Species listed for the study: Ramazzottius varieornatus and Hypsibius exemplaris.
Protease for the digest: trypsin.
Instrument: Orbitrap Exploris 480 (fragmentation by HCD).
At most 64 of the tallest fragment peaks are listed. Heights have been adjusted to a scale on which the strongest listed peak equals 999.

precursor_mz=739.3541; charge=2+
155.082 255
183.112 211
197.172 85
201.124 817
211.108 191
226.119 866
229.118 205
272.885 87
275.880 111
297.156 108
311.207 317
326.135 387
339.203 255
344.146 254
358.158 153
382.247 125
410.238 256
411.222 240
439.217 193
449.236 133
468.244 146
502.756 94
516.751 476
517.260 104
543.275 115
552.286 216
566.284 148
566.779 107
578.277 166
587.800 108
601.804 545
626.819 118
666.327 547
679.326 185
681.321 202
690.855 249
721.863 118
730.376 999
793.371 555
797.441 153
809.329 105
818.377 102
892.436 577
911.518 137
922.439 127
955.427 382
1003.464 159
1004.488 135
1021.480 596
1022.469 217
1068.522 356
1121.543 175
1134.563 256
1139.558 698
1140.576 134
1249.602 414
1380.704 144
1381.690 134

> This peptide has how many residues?
The peptide is 13 residues long.

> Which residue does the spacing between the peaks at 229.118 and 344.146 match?
For a gap of 115.028, the match is aspartate (D), with residue mass 115.027.

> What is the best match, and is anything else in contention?
EVDIEVNTENSTK, probability 99%

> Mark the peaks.
201.124 a2 | 211.108 b2-H2O | 229.118 b2 | 326.135 b3-H2O | 344.146 b3 | 358.158 DIE internal | 439.217 b4-H2O | 449.236 y4 | 578.277 y5 | 666.327 y12-NH3++ | 679.326 y6 | 793.371 y7 | 892.436 y8 | 1003.464 y9-H2O | 1021.480 y9 | 1134.563 y10 | 1249.602 y11

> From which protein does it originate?
Activator of Hsp90 ATPase AHSA1-like N-terminal domain-containing protein (RvY_15012-1, A0A1D1VTB2, Ramazzottius varieornatus), residues 117 to 129.

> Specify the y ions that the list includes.
y4, y5, y6, y7, y8, y9, y10 and y11.